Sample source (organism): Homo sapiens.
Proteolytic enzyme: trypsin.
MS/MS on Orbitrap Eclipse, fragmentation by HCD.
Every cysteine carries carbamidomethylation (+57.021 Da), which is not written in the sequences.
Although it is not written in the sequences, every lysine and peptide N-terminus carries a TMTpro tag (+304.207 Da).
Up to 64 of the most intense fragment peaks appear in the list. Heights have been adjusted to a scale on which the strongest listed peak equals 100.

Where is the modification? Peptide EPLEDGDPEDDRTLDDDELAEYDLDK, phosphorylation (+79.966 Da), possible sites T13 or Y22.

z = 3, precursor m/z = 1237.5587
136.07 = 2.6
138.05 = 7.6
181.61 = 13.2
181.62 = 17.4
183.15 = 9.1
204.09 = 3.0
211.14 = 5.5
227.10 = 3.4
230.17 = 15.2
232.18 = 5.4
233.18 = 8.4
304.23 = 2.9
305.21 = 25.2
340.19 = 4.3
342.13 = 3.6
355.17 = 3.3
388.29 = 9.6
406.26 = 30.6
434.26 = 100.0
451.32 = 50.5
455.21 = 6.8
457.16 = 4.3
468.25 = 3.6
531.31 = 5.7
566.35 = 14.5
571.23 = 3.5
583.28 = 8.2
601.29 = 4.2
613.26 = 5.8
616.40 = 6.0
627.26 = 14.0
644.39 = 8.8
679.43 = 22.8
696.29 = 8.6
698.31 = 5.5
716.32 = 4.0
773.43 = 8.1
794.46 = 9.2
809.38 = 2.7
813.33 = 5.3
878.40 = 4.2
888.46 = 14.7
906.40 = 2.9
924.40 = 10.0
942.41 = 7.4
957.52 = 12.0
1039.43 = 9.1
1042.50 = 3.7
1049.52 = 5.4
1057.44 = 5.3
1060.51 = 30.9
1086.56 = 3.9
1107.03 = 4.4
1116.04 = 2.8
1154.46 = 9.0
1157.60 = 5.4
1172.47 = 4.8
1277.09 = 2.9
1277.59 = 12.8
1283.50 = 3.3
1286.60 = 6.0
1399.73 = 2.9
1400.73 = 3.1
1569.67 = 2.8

The evidence from y5 at 957.52, y6 at 1086.56 and y7 at 1157.60 fits T13 and not Y22. With the modification at T13, the peptide reads EPLEDGDPEDDRT[Phospho]LDDDELAEYDLDK.

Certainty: very strong, 99%
What each peak is:
434.26 → b1
451.32 → y1
1060.51 → b7
406.26 → a1
305.21 → cleaved tag
679.43 → y3
888.46 → b5
566.35 → y2
627.26 → int PLEDGD
957.52 → y5
794.46 → y4
183.15 → int PL-CO
644.39 → b3
773.43 → b4
455.21 → int PLED
616.40 → a3
1286.60 → b9
613.26 → int PEDDR
531.31 → b2
211.14 → int PL
1157.60 → y7
457.16 → int DPED
340.19 → int PLE
878.40 → b13-H3PO4++
1086.56 → y6
1042.50 → b7-H2O
342.13 → int DPE
227.10 → int PE
1400.73 → y9 iso1
1399.73 → y9
1277.09 → y19-H3PO4++
136.07 → imm. Y